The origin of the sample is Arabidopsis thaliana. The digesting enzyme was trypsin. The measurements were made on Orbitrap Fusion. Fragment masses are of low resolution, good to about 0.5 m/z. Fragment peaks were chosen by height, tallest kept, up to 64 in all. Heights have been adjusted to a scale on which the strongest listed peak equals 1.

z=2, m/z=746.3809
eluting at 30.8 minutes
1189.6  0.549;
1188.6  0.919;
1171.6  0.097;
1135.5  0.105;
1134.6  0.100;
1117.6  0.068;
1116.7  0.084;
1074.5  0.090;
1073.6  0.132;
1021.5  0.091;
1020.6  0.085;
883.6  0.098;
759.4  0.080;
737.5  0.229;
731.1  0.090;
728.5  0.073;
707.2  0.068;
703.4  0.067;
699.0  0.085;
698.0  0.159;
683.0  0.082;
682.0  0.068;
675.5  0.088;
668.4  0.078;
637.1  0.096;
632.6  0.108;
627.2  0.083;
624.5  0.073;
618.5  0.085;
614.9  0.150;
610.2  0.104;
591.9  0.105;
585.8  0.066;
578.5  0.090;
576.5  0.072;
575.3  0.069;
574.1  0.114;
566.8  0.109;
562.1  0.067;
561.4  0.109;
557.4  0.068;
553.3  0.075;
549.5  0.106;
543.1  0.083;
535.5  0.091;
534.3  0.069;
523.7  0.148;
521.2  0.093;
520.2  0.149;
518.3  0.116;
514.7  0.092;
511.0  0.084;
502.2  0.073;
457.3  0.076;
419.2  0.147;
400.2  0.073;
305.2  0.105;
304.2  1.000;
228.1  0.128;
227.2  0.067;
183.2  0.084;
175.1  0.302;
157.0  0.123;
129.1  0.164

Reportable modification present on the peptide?
Modifications to report: none.

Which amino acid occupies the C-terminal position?
Arginine (R)

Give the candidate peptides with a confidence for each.
1. GVAINFVTRDDER (confidence 0.99)

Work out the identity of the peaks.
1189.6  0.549 b11 M+1;
1188.6  0.919 b11;
1171.6  0.097 b11-NH3;
1135.5  0.105 none;
1134.6  0.100 none;
1117.6  0.068 none;
1116.7  0.084 none;
1074.5  0.090 b10 M+1;
1073.6  0.132 b10;
1021.5  0.091 none;
1020.6  0.085 none;
883.6  0.098 none;
759.4  0.080 none;
737.5  0.229 parent-H2O²⁺;
731.1  0.090 none;
728.5  0.073 none;
707.2  0.068 none;
703.4  0.067 none;
699.0  0.085 none;
698.0  0.159 none;
683.0  0.082 none;
682.0  0.068 none;
675.5  0.088 none;
668.4  0.078 y11²⁺;
637.1  0.096 none;
632.6  0.108 none;
627.2  0.083 none;
624.5  0.073 none;
618.5  0.085 none;
614.9  0.150 none;
610.2  0.104 none;
591.9  0.105 none;
585.8  0.066 none;
578.5  0.090 none;
576.5  0.072 y9²⁺;
575.3  0.069 none;
574.1  0.114 none;
566.8  0.109 none;
562.1  0.067 none;
561.4  0.109 none;
557.4  0.068 none;
553.3  0.075 none;
549.5  0.106 none;
543.1  0.083 none;
535.5  0.091 none;
534.3  0.069 y4;
523.7  0.148 none;
521.2  0.093 none;
520.2  0.149 none;
518.3  0.116 none;
514.7  0.092 none;
511.0  0.084 none;
502.2  0.073 none;
457.3  0.076 none;
419.2  0.147 y3;
400.2  0.073 none;
305.2  0.105 none;
304.2  1.000 y2;
228.1  0.128 b3;
227.2  0.067 none;
183.2  0.084 none;
175.1  0.302 y1;
157.0  0.123 b2;
129.1  0.164 a2

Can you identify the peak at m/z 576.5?
m/z 576.5 is y9²⁺: the last 9 residues (NFVTRDDER), charge 2+.

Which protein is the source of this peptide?
Eukaryotic initiation factor 4A-1 (EIF4A1, P41376), residues 376 to 388; the same sequence is also encoded elsewhere (other genes: 2).

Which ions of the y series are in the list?
y1, y2, y3, y4, y9 and y11.